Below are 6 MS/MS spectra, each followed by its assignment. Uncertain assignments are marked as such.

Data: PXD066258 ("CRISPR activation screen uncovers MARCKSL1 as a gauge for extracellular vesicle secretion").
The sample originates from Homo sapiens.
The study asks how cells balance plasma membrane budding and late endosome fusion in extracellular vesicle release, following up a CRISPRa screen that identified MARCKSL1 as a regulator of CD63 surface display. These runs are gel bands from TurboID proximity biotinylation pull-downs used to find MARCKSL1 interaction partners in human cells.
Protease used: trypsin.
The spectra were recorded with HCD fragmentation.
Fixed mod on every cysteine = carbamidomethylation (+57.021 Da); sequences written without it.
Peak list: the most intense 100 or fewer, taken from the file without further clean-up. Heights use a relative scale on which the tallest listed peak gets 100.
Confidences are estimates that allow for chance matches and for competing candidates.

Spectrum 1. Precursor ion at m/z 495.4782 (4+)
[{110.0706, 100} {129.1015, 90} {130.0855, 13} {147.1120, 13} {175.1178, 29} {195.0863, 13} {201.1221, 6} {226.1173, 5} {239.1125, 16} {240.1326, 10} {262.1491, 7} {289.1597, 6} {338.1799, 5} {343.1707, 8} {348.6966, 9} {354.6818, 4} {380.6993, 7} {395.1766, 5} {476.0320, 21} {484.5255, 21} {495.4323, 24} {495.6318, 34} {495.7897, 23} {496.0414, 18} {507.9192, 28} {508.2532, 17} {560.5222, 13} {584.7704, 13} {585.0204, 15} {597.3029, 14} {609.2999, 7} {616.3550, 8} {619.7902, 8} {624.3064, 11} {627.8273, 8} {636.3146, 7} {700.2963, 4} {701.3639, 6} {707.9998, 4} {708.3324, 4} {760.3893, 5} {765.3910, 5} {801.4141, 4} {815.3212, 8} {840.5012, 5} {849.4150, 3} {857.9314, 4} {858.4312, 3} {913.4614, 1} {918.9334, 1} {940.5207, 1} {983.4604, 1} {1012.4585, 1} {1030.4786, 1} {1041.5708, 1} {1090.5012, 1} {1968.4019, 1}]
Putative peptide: unidentified
Observed mass: 1977.884 Da

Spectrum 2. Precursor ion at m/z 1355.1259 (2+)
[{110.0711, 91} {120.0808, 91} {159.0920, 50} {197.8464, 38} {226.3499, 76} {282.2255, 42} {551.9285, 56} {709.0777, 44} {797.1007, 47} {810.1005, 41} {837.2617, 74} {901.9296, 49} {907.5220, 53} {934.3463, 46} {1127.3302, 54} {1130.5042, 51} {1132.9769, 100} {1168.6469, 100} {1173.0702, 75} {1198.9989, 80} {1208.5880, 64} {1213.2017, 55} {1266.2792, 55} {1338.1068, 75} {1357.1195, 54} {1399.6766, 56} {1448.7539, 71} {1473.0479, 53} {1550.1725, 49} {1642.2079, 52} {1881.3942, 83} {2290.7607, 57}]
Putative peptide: not identified
Observed mass: 2708.237 Da

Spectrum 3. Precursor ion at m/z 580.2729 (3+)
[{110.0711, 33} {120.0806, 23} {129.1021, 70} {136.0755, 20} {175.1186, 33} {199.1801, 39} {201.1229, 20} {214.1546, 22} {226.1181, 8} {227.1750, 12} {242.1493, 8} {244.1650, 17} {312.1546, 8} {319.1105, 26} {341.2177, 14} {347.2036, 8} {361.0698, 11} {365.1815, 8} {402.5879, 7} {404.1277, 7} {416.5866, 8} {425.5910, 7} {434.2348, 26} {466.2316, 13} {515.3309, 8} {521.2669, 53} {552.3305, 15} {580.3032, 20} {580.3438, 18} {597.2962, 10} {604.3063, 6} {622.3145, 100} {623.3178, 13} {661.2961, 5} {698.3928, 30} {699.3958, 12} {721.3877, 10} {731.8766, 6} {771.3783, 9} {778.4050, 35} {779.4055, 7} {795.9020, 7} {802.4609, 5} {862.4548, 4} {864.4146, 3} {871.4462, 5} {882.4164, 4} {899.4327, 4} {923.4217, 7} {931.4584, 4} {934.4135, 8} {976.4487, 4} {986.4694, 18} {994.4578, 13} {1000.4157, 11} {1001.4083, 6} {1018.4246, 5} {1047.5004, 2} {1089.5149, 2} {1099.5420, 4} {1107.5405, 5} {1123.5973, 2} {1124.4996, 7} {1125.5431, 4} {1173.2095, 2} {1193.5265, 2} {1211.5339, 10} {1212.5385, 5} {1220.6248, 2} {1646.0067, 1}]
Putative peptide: no peptide assigned
Observed mass: 1737.797 Da

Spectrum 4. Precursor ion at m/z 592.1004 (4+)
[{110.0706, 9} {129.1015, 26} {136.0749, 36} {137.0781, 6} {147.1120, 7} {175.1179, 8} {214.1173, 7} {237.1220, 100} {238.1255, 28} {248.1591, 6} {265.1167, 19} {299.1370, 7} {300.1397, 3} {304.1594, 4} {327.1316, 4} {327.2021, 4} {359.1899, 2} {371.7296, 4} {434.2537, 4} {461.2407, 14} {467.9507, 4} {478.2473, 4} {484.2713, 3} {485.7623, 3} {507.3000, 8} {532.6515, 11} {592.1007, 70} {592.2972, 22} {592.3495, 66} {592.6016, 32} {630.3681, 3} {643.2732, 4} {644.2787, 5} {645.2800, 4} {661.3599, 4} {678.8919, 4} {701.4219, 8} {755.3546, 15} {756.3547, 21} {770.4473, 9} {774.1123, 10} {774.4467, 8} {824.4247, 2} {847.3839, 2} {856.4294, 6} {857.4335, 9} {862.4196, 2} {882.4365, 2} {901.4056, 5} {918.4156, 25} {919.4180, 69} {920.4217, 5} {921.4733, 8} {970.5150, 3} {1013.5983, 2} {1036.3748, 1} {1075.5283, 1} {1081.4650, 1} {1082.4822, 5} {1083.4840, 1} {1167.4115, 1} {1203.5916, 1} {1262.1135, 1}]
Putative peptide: no confident match
Observed mass: 2364.372 Da

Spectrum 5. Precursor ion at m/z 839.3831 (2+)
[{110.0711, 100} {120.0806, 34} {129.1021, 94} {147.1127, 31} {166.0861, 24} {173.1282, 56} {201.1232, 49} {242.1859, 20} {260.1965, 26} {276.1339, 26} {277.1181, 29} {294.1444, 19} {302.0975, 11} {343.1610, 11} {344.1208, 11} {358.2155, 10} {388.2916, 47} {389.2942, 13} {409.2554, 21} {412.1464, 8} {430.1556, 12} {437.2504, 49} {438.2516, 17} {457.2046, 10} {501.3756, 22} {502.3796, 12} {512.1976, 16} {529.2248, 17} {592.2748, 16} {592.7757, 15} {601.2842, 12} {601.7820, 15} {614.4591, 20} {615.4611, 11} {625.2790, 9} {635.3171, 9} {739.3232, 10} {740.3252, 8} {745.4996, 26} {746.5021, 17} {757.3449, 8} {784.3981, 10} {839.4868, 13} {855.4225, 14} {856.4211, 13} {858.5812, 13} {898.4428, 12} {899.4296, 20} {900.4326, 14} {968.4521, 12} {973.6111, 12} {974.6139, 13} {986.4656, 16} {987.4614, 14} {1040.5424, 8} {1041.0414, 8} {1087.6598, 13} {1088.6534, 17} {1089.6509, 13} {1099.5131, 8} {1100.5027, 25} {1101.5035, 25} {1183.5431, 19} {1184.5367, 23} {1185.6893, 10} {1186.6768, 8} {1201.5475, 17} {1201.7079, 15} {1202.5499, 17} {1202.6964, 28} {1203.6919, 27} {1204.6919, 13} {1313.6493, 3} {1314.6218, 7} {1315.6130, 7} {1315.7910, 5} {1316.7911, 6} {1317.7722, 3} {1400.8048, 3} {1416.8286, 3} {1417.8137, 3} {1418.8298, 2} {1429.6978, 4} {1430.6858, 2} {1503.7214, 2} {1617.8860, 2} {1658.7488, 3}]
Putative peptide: none found
Observed mass: 1676.752 Da

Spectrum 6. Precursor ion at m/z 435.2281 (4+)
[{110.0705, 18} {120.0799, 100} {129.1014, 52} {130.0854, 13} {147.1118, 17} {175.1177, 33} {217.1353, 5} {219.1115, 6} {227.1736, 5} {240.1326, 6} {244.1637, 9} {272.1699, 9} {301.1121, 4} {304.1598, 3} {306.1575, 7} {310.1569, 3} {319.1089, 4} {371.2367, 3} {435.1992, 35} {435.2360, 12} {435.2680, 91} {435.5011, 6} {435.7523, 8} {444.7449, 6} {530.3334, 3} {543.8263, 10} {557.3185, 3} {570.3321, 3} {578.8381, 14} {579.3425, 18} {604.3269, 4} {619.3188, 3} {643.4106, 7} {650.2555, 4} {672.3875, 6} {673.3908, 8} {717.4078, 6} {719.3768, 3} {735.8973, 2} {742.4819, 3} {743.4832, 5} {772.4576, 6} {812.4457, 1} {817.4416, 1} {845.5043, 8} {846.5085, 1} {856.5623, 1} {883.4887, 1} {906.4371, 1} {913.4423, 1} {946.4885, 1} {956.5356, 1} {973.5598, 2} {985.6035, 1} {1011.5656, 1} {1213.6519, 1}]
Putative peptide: none found
Observed mass: 1736.883 Da